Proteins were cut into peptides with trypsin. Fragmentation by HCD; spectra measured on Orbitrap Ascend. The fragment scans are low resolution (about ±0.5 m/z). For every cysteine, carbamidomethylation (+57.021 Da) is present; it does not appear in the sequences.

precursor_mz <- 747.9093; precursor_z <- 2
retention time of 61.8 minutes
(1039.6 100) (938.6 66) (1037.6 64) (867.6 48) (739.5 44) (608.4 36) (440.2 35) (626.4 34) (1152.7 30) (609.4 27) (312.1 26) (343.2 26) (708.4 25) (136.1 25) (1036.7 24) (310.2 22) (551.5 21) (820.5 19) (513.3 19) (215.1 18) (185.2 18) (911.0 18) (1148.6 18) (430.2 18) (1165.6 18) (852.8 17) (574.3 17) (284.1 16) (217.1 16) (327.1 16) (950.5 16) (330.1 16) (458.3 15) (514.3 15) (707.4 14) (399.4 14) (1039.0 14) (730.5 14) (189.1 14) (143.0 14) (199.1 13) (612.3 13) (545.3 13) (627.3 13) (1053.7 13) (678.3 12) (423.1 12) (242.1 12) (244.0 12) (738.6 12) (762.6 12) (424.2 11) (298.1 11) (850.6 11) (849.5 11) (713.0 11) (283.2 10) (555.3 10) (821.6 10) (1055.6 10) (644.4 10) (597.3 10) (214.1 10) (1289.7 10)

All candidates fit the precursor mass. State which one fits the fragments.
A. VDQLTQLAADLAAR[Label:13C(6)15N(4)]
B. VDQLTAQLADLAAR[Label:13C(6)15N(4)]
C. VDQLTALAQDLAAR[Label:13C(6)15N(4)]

VDQLTAQLADLAAR[Label:13C(6)15N(4)] (B).

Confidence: high
Ions assigned: [(185.2, "y(1)"), (215.1, "b(2)"), (310.2, "y(3)-17"), (327.1, "y(3)"), (343.2, "b(3)"), (440.2, "y(4)"), (555.3, "y(5)"), (608.4, "y(6)-18"), (626.4, "y(6)"), (627.3, "y(6)+i"), (739.5, "y(7)"), (849.5, "y(8)-18"), (850.6, "y(8)-17"), (867.6, "y(8)"), (938.6, "y(9)"), (1037.6, "b(10)-18"), (1039.6, "y(10)"), (1055.6, "b(10)"), (1152.7, "y(11)")]